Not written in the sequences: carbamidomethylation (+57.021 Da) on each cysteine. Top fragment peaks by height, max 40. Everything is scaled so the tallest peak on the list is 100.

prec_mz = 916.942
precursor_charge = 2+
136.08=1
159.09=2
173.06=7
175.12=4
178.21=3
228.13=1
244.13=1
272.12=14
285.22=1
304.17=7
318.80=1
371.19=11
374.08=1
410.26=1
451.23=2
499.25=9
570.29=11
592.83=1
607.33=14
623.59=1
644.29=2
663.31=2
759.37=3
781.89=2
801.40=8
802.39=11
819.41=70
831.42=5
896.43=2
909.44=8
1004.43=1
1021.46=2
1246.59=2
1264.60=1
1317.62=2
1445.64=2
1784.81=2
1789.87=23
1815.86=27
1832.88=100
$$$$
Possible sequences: {"[+43.0058]-EVVQALESDPDFRER": "very likely"}
PTMs: carbamylation on the N-terminus
Explained intensity: 75%
Peak assignments: y1 +R at 175.12, y2 +E at 304.17, y4 +FR at 607.33, y6 +PD at 819.41, y8 +SD at 1021.46, b1 +[+43.0058]-E at 173.06, b2 +V at 272.12, b3 +V at 371.19, b4 +Q at 499.25, b5 +A at 570.29, y6-H2O at 801.40, y6-NH3 at 802.39, y8-NH3 at 1004.43, y10-NH3 at 1246.59, y11-NH3 at 1317.62, y12-NH3 at 1445.64, a2 at 244.13, prec at 1832.88, int(VQ) at 228.13

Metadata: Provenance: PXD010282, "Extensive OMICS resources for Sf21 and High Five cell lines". Organisms in this study: Spodoptera frugiperda and Trichoplusia ni. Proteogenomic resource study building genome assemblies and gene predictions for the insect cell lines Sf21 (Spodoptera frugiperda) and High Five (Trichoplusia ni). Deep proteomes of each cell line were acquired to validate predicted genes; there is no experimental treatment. Sample details: strain: High Five; material: cells; extract: tryptic peptides, high pH reversed-phase prefractionated; method: MaxQuant Andromeda peak list, HCD FTMS. Enzymatic digestion was performed using trypsin. Fragments with a clear isotope pattern were recalculated as singly charged ions.